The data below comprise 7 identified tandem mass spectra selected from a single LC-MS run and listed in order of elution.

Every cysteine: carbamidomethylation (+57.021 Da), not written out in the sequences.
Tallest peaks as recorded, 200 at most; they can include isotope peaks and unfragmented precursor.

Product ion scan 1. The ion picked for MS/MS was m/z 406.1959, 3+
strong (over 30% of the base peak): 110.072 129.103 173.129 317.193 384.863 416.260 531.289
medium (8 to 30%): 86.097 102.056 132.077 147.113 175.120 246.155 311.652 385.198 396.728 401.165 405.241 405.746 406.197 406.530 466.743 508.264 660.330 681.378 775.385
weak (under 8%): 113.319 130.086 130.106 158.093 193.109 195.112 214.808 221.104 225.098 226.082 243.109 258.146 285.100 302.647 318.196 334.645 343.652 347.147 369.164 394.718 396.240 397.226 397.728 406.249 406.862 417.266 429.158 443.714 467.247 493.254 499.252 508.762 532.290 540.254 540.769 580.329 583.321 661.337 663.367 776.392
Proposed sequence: HM(+15.99)GSKEDVAAR (very high, 99%)
PTMs: oxidation on M2 | Backbone bonds with an ion: 9 of 10 | Measured neutral mass: 1215.566 Da
Identified fragments: 102.056 -> E immonium; 110.072 -> H immonium; 158.093 -> y1-NH3; 175.120 -> y1; 221.104 -> b2-CH4SO; 246.155 -> y2; 258.146 -> int. KE; 285.100 -> b2; 317.193 -> y3; 318.196 -> y3 iso1; 334.645 -> b6-H2O++; 343.652 -> b6++; 384.863 -> parent-CH4SO+++; 385.198 -> parent-CH4SO+++ iso1; 394.718 -> y7++; 401.165 -> b7++; 406.197 -> parent+++; 406.530 -> parent+++ iso1; 406.862 -> parent+++ iso2; 416.260 -> y4; 417.266 -> y4 iso1; 429.158 -> b4; 466.743 -> y9++; 467.247 -> y9++ iso1; 493.254 -> b5-CH4SO; 508.264 -> y10-CH4SO++; 508.762 -> y10-CH4SO++ iso1; 531.289 -> y5; 532.290 -> y5 iso1; 540.254 -> y10++; 660.330 -> y6; 661.337 -> y6 iso1

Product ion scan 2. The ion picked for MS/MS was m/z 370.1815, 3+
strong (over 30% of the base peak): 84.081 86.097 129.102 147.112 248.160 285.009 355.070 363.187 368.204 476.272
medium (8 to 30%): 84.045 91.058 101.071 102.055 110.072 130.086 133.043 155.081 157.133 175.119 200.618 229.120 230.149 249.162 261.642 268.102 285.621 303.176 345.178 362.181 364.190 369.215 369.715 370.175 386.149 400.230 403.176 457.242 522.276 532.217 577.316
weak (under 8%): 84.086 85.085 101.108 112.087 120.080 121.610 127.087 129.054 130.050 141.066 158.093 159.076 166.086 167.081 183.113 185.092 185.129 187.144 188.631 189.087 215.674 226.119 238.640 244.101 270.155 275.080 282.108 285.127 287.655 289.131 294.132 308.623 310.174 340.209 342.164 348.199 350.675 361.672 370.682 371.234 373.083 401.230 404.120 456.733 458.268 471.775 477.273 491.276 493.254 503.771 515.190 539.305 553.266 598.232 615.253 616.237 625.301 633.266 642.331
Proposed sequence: KCNETLDTK (very high, 99%)
PTMs: only the fixed ones | Backbone bonds with an ion: 7 of 8 | Measured neutral mass: 1107.523 Da
Identified fragments: 84.045 -> E-H2O immonium; 84.081 -> K-NH3 immonium; 85.085 -> K-NH3 immonium iso1; 86.097 -> L/I immonium; 101.108 -> a1; 102.055 -> E immonium; 129.102 -> y1-H2O; 130.086 -> y1-NH3; 133.043 -> C(cam) immonium; 147.112 -> y1; 230.149 -> y2-H2O; 238.640 -> y4++; 248.160 -> y2; 249.162 -> y2 iso1; 289.131 -> b2; 308.623 -> b5-NH3++; 345.178 -> y3-H2O; 363.187 -> y3; 364.190 -> y3 iso1; 386.149 -> b3-NH3; 403.176 -> b3; 404.120 -> int. CNE; 476.272 -> y4; 477.273 -> y4 iso1; 515.190 -> b4-NH3; 532.217 -> b4; 577.316 -> y5; 615.253 -> b5-H2O; 616.237 -> b5-NH3; 633.266 -> b5

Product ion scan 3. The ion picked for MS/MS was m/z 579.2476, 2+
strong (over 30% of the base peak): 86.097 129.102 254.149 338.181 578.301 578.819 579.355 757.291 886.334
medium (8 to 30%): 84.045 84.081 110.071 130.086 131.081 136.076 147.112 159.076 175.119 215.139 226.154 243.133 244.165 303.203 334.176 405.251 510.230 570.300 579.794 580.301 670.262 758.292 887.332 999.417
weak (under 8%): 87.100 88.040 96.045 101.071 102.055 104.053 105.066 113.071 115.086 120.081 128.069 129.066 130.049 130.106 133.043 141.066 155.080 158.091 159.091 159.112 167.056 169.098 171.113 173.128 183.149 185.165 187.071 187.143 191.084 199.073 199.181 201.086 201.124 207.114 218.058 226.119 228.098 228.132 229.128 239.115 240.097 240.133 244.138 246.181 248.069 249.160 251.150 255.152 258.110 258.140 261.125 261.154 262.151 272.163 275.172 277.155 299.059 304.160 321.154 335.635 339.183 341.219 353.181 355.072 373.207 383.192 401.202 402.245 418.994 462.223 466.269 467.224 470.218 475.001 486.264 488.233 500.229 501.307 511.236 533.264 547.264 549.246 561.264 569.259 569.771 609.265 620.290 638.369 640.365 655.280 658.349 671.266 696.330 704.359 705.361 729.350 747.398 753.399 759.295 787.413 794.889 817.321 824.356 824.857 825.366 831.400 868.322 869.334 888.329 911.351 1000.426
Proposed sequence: GTIESCGDYR (very high, 99%)
PTMs: only the fixed ones | Backbone bonds with an ion: 7 of 9 | Measured neutral mass: 1156.481 Da
Identified fragments: 84.045 -> E-H2O immonium; 86.097 -> L/I immonium; 87.100 -> L/I immonium iso1; 88.040 -> D immonium; 102.055 -> E immonium; 131.081 -> a2; 133.043 -> C(cam) immonium; 136.076 -> Y immonium; 141.066 -> b2-H2O; 158.091 -> y1-NH3; 159.076 -> b2; 175.119 -> y1; 187.143 -> int. TI-CO; 215.139 -> int. TI; 218.058 -> int. CG; 243.133 -> int. IE; 244.138 -> int. IE iso1; 244.165 -> a3; 248.069 -> int. SC; 254.149 -> b3-H2O; 255.152 -> b3-H2O iso1; 272.163 -> b3; 321.154 -> y2-NH3; 335.635 -> y5++; 338.181 -> y2; 339.183 -> y2 iso1; 373.207 -> a4; 383.192 -> b4-H2O; 401.202 -> b4; 470.218 -> b5-H2O; 488.233 -> b5; 510.230 -> y4; 511.236 -> y4 iso1; 670.262 -> y5; 671.266 -> y5 iso1; 757.291 -> y6; 758.292 -> y6 iso1; 759.295 -> y6 iso2; 868.322 -> y7-H2O; 886.334 -> y7; 887.332 -> y7 iso1; 888.329 -> y7 iso2; 999.417 -> y8; 1000.426 -> y8 iso1

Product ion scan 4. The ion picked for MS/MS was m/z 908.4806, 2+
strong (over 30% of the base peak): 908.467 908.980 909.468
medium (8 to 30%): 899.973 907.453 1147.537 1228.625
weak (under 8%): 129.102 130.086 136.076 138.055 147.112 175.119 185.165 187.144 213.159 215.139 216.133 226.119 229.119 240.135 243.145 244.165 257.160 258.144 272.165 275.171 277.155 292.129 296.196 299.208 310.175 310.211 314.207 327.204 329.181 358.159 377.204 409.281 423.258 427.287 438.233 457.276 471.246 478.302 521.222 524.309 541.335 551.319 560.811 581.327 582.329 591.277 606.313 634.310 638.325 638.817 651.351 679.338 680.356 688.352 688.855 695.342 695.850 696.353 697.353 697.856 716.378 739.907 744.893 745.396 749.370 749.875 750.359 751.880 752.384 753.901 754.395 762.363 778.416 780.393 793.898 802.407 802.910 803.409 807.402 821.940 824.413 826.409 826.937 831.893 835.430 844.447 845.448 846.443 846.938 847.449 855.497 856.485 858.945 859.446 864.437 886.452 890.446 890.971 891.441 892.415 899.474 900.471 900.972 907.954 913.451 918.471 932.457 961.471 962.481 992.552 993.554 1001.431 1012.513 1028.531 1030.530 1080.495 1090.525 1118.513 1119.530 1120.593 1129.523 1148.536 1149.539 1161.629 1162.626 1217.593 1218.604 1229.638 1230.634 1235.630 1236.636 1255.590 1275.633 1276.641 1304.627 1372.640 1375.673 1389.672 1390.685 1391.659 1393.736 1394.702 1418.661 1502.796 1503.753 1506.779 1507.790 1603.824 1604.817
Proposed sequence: VLTLNKGEHQDGTLYK (very high, 99%)
PTMs: none | Backbone bonds with an ion: 15 of 15 | Measured neutral mass: 1814.947 Da
Identified fragments: 129.102 -> y1-H2O; 130.086 -> y1-NH3; 136.076 -> Y immonium; 147.112 -> y1; 185.165 -> a2; 187.144 -> int. LT-CO; 213.159 -> b2; 215.139 -> int. LT; 243.145 -> int. NK; 277.155 -> int. LY; 296.196 -> b3-H2O; 310.175 -> y2; 314.207 -> b3; 329.181 -> int. TLN; 409.281 -> b4-H2O; 423.258 -> y3; 427.287 -> b4; 457.276 -> int. TLNK; 524.309 -> y4; 541.335 -> b5; 560.811 -> b10++; 581.327 -> y5; 582.329 -> y5 iso1; 638.325 -> y11++; 679.338 -> y6-NH3; 688.352 -> b13-H2O++; 688.855 -> b13-H2O++ iso1; 695.342 -> y12++; 695.850 -> y12++ iso1; 696.353 -> y6; 697.353 -> b13++; 697.856 -> b13++ iso1; 744.893 -> b14-H2O++; 745.396 -> b14-H2O++ iso1; 751.880 -> y13++; 752.384 -> y13++ iso1; 753.901 -> b14++; 793.898 -> y14-NH3++; 802.407 -> y14++; 802.910 -> y14++ iso1; 803.409 -> y14++ iso2; 824.413 -> y7; 835.430 -> b15++; 855.497 -> b8; 858.945 -> y15++; 859.446 -> y15++ iso1; 899.474 -> parent-H2O++; 899.973 -> parent-NH3++; 900.471 -> parent-NH3++ iso1; 900.972 -> parent-NH3++ iso2; 961.471 -> y8; 962.481 -> y8 iso1; 992.552 -> b9; 993.554 -> b9 iso1; 1090.525 -> y9; 1120.593 -> b10; 1129.523 -> y10-H2O; 1147.537 -> y10; 1148.536 -> y10 iso1; 1149.539 -> y10 iso2; 1235.630 -> b11; 1236.636 -> b11 iso1; 1275.633 -> y11; 1276.641 -> y11 iso1; 1372.640 -> y12-NH3; 1375.673 -> b13-H2O; 1389.672 -> y12; 1390.685 -> y12 iso1; 1506.779 -> b14; 1507.790 -> b14 iso1; 1603.824 -> y14; 1604.817 -> y14 iso1
Probable co-eluting peptide: VKAVNSVGESEPLETEK/2 at m/z 908.47, with 299.208 -> b3; 377.204 -> y3; 716.378 -> y6; 932.457 -> y8; 1118.513 -> y10; 1217.593 -> y11; 1304.627 -> y12; 1418.661 -> y13

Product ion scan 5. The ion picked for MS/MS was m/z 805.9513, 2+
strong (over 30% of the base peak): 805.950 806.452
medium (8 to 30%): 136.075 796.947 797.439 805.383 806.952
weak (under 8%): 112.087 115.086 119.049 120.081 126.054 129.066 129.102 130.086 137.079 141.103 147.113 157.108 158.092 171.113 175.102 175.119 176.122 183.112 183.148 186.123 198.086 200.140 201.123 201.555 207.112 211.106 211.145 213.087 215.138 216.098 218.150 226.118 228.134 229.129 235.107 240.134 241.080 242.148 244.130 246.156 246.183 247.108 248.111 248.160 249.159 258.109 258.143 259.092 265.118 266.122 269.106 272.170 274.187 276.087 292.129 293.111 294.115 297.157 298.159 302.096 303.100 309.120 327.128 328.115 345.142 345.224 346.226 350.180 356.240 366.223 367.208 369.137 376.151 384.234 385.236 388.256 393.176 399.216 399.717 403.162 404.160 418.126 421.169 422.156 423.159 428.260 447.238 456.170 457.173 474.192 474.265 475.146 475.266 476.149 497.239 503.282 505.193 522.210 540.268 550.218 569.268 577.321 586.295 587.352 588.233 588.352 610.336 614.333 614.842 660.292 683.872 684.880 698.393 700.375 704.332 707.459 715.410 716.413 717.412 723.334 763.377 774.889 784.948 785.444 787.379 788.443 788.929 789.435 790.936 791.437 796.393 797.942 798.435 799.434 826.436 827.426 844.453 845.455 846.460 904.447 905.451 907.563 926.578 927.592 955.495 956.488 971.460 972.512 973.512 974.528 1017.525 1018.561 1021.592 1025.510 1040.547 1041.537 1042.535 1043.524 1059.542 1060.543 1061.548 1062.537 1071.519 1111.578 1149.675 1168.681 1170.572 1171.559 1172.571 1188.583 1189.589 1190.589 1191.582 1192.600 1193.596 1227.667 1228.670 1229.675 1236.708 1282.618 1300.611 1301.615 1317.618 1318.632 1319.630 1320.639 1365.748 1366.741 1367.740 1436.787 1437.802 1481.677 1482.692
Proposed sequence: QVRPLLSLNQSEAR (very high, 99%)
PTMs: none | Backbone bonds with an ion: 9 of 13 | Measured neutral mass: 1609.888 Da
Identified fragments: 112.087 -> R-NH3 immonium; 157.108 -> y1-H2O; 158.092 -> y1-NH3; 175.119 -> y1; 176.122 -> y1 iso1; 200.140 -> a2; 211.106 -> b2-NH3; 228.134 -> b2; 229.129 -> y2-NH3; 246.156 -> y2; 327.128 -> int. QSE-H2O; 345.142 -> int. QSE; 356.240 -> a3; 366.223 -> b3-H2O; 367.208 -> b3-NH3; 384.234 -> b3; 385.236 -> b3 iso1; 614.333 -> y11++; 683.872 -> y12-NH3++; 704.332 -> y6; 707.459 -> b6; 796.947 -> parent-H2O++; 797.439 -> parent-NH3++; 797.942 -> parent-NH3++ iso1; 805.950 -> parent++; 806.452 -> parent++ iso1; 806.952 -> parent++ iso2; 904.447 -> y8; 905.451 -> y8 iso1; 907.563 -> b8; 1017.525 -> y9; 1149.675 -> b10; 1227.667 -> y11; 1228.670 -> y11 iso1; 1229.675 -> y11 iso2; 1236.708 -> b11; 1365.748 -> b12; 1366.741 -> b12 iso1; 1367.740 -> b12 iso2; 1436.787 -> b13; 1437.802 -> b13 iso1
Probable co-eluting peptide: GAYEESQEQLEAVR/2 at m/z 804.88, with 129.066 -> b2; 274.187 -> y2; 292.129 -> b3; 345.224 -> y3; 421.169 -> b4; 474.265 -> y4; 550.218 -> b5; 587.352 -> y5; 715.410 -> y6; 844.453 -> y7; 972.512 -> y8; 1059.542 -> y9; 1188.583 -> y10; 1317.618 -> y11

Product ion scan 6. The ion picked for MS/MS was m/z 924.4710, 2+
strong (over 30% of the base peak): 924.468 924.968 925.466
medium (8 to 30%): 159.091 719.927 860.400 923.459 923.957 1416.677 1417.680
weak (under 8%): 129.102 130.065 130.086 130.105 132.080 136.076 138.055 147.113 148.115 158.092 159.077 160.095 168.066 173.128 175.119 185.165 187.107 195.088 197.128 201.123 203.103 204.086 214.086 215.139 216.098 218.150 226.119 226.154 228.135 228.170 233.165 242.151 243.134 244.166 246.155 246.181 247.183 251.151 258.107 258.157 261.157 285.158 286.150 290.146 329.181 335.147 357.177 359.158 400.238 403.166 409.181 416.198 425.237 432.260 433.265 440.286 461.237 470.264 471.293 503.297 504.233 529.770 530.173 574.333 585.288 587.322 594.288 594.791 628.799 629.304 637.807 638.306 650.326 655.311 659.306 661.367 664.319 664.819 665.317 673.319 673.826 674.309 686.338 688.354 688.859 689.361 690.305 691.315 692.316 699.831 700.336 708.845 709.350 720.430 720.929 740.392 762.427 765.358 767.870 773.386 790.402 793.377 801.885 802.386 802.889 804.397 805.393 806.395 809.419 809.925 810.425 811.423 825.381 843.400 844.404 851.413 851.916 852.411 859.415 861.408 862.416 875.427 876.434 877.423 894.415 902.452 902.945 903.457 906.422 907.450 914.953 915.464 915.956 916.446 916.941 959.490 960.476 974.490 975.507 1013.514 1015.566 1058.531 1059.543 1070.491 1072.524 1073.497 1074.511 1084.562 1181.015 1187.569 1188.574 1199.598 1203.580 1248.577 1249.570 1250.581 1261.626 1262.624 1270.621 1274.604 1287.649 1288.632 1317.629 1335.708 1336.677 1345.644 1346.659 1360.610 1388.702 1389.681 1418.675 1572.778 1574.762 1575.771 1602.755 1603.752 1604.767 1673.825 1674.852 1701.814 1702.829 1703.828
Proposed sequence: TETVRPCTIESAAWVK (very high, 99%)
PTMs: only the fixed ones | Backbone bonds with an ion: 10 of 15 | Measured neutral mass: 1846.927 Da
Identified fragments: 129.102 -> y1-H2O; 130.086 -> y1-NH3; 130.105 -> y1-H2O iso1; 147.113 -> y1; 148.115 -> y1 iso1; 159.077 -> int. SA; 159.091 -> W immonium; 160.095 -> W immonium iso1; 173.128 -> int. TV-CO; 197.128 -> int. TI-H2O; 201.123 -> int. TV; 203.103 -> a2; 215.139 -> int. TI; 228.170 -> y2-H2O; 243.134 -> int. IE; 246.181 -> y2; 247.183 -> y2 iso1; 359.158 -> int. ESAA; 432.260 -> y3; 433.265 -> y3 iso1; 503.297 -> y4; 529.770 -> b9++; 574.333 -> y5; 585.288 -> b10-H2O++; 587.322 -> b5; 594.288 -> b10++; 594.791 -> b10++ iso1; 628.799 -> b11-H2O++; 629.304 -> b11-H2O++ iso1; 637.807 -> b11++; 638.306 -> b11++ iso1; 661.367 -> y6; 664.319 -> b12-H2O++; 664.819 -> b12-H2O++ iso1; 665.317 -> b12-H2O++ iso2; 673.319 -> b12++; 673.826 -> b12++ iso1; 699.831 -> b13-H2O++; 700.336 -> b13-H2O++ iso1; 708.845 -> b13++; 709.350 -> b13++ iso1; 773.386 -> y7-NH3; 790.402 -> y7; 793.377 -> b14-NH3++; 801.885 -> b14++; 802.386 -> b14++ iso1; 802.889 -> b14++ iso2; 809.419 -> y14++; 809.925 -> y14++ iso1; 810.425 -> y14++ iso2; 844.404 -> b7; 851.413 -> b15++; 851.916 -> b15++ iso1; 852.411 -> b15++ iso2; 915.464 -> parent-H2O++; 924.468 -> parent++; 924.968 -> parent++ iso1; 925.466 -> parent++ iso2; 1058.531 -> b9; 1059.543 -> b9 iso1; 1187.569 -> b10; 1188.574 -> b10 iso1; 1261.626 -> y11; 1262.624 -> y11 iso1; 1274.604 -> b11; 1345.644 -> b12; 1346.659 -> b12 iso1; 1416.677 -> b13; 1417.680 -> b13 iso1; 1418.675 -> b13 iso2; 1574.762 -> a14; 1575.771 -> a14 iso1; 1602.755 -> b14; 1603.752 -> b14 iso1; 1604.767 -> b14 iso2; 1673.825 -> a15; 1701.814 -> b15; 1702.829 -> b15 iso1; 1703.828 -> b15 iso2
Probable co-eluting peptide: AADVLQNCVAPM(+15.99)VQDAK/2 at m/z 923.44, with 218.150 -> y2; 258.107 -> b3; 357.177 -> b4; 461.237 -> y4; 875.427 -> y8; 974.490 -> y9; 1248.577 -> y11

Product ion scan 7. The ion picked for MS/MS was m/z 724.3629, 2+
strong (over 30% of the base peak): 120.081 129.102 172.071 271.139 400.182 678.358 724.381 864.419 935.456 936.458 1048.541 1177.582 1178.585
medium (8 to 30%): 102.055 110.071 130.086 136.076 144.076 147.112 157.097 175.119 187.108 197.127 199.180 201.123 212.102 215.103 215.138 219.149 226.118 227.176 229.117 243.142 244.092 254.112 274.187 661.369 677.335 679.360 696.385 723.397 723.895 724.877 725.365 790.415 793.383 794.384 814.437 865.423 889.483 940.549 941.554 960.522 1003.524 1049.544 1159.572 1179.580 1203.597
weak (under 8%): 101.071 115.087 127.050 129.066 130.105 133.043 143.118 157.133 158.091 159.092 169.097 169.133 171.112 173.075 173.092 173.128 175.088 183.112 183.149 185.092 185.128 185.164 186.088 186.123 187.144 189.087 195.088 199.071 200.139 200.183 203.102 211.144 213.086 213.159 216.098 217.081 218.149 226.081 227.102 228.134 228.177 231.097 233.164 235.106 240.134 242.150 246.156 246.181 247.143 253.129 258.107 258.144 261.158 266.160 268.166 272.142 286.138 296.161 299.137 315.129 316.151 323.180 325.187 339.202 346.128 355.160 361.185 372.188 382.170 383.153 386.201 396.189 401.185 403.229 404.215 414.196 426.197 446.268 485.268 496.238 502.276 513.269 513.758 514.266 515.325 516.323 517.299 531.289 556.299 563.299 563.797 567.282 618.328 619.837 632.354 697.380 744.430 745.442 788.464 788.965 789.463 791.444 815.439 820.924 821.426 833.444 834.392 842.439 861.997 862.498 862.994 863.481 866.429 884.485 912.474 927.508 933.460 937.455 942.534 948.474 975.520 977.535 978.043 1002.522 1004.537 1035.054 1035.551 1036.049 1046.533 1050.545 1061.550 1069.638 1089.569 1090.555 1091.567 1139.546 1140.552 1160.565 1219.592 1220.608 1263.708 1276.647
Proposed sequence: NGVEIAADFQEVR (very high, 99%)
PTMs: none | Backbone bonds with an ion: 11 of 12 | Measured neutral mass: 1446.711 Da
Identified fragments: 101.071 -> Q immonium; 102.055 -> E immonium; 120.081 -> F immonium; 129.102 -> int. GV-CO; 130.105 -> int. GV-CO iso1; 144.076 -> a2; 157.097 -> int. GV; 157.133 -> int. IA-CO; 158.091 -> y1-NH3; 172.071 -> b2; 173.075 -> b2 iso1; 175.119 -> y1; 185.128 -> int. IA; 201.123 -> int. VE-CO; 229.117 -> int. VE; 243.142 -> a3; 253.129 -> b3-H2O; 254.112 -> b3-NH3; 258.107 -> int. QE; 271.139 -> b3; 272.142 -> b3 iso1; 274.187 -> y2; 286.138 -> int. GVE; 372.188 -> a4; 382.170 -> b4-H2O; 383.153 -> b4-NH3; 386.201 -> y3-NH3; 400.182 -> b4; 401.185 -> b4 iso1; 403.229 -> y3; 485.268 -> a5; 496.238 -> b5-NH3; 513.269 -> b5; 531.289 -> y4; 567.282 -> b6-NH3; 678.358 -> y5; 679.360 -> y5 iso1; 793.383 -> y6; 794.384 -> y6 iso1; 864.419 -> y7; 865.423 -> y7 iso1; 866.429 -> y7 iso2; 935.456 -> y8; 936.458 -> y8 iso1; 937.455 -> y8 iso2; 1048.541 -> y9; 1049.544 -> y9 iso1; 1050.545 -> y9 iso2; 1159.572 -> y10-H2O; 1177.582 -> y10; 1178.585 -> y10 iso1; 1179.580 -> y10 iso2; 1276.647 -> y11

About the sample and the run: The material is from Nasonia vitripennis. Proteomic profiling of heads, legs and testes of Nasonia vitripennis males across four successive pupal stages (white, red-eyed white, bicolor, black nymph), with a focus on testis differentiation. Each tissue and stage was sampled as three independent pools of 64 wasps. Digested with trypsin. Source instrument: Q Exactive HF.